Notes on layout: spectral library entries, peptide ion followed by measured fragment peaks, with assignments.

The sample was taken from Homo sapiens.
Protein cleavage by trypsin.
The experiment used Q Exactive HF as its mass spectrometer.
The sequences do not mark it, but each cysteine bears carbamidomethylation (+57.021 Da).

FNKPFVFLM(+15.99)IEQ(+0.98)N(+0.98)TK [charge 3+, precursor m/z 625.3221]
102.056 / 0.025 = immonium E | 103.054 / 0.042 | 115.088 / 0.024
120.081 / 1.000 = immonium F | 129.102 / 0.339 = y1-H2O | 130.086 / 0.057 = y1-NH3
136.076 / 0.044 | 143.118 / 0.022 | 147.113 / 0.128 = y1
169.133 / 0.039 | 173.129 / 0.021 | 175.119 / 0.040
180.102 / 0.130 | 185.165 / 0.054 | 197.129 / 0.036
199.181 / 0.034 | 201.122 / 0.030 | 209.093 / 0.024
209.130 / 0.024 | 209.174 / 0.066 | 209.198 / 0.050
213.160 / 0.033 | 215.139 / 0.031 | 217.098 / 0.060
217.133 / 0.103 | 219.148 / 0.028 | 226.118 / 0.088
227.175 / 0.029 | 230.150 / 0.037 = y2-H2O | 231.150 / 0.030
233.132 / 0.076 | 233.163 / 0.092 | 235.109 / 0.035
243.138 / 0.041 | 244.100 / 0.025 | 244.130 / 0.042
245.128 / 0.205 | 247.145 / 0.038 | 248.160 / 0.255 = y2
261.127 / 0.096 | 261.159 / 0.038 | 262.121 / 0.047 = b2
299.898 / 0.027 | 344.197 / 0.171 = internal PFV | 353.704 / 0.029
362.203 / 0.061 | 363.189 / 0.053 = y3 | 373.183 / 0.028 = b3-NH3
390.171 / 0.031 = internal M(+15.99)IE | 408.203 / 0.046 | 426.741 / 0.031
440.731 / 0.020 = b7(2+) | 463.269 / 0.043 | 472.299 / 0.022
473.237 / 0.044 | 474.219 / 0.030 = y4-H2O | 490.258 / 0.066
491.263 / 0.096 | 492.234 / 0.059 = y4 | 537.279 / 0.021
539.290 / 0.024 | 601.290 / 0.034 | 603.261 / 0.029 = y5-H2O
604.346 / 0.038 | 619.294 / 0.128 | 621.272 / 0.140 = y5
634.339 / 0.027 = b5 | 635.323 / 0.030 | 637.354 / 0.022
705.414 / 0.022 = a6 | 710.388 / 0.029 | 716.371 / 0.052 = b6-NH3
732.386 / 0.161 | 733.395 / 0.182 = b6 | 734.368 / 0.287 = y6
742.378 / 0.020 | 781.393 / 0.027 | 794.378 / 0.023
798.402 / 0.026 = y13-NH3(2+) | 799.394 / 0.023 | 815.424 / 0.098
817.393 / 0.109 = y7-CH4SO | 853.457 / 0.022 | 863.437 / 0.028 = b7-NH3
879.411 / 0.072 | 880.457 / 0.091 = b7 | 881.452 / 0.186
882.434 / 0.084 | 924.434 / 0.025 | 928.505 / 0.039
930.478 / 0.047 = y8-CH4SO | 992.509 / 0.029 | 993.518 / 0.038
994.515 / 0.058 | 1037.512 / 0.025 | 1076.579 / 0.025
1077.543 / 0.043 = y9-CH4SO | 1140.602 / 0.021 = b9 | 1141.566 / 0.030 = y9
1176.596 / 0.021
Reliability: confident